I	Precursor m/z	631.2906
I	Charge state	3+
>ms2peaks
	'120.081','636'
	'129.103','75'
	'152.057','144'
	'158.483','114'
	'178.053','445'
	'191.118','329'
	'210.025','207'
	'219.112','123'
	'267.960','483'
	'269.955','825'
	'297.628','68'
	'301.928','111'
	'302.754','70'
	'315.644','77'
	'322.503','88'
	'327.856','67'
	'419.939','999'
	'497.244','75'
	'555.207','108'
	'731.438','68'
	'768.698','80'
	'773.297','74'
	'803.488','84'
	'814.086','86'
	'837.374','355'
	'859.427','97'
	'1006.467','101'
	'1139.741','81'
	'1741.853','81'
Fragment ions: 315.644 -> y_5++; 1006.467 -> y_9+; 837.374 -> y_16++; 219.112 -> b_2+ +FA; 191.118 -> a_2+; 120.081 -> Imm-F
Sequence: FAGTGDSHIAFASPDENR
Confidence: weak, 60%
Other candidates: something unlisted - weak, 40%

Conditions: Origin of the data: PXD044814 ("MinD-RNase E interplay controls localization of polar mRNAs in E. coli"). The sample was sourced from Escherichia coli. Sample conditions: strain: chi1488 (minicell-producing); material: minicells (cell poles); extract: anti-GFP pull-down of MS2-GFP-bound RNA, on-bead tryptic digest. Digestion: trypsin. Data acquired on Q Exactive Plus. Peaks come from MaxQuant's processed lists, in which most multiply charged fragments are given as 1+.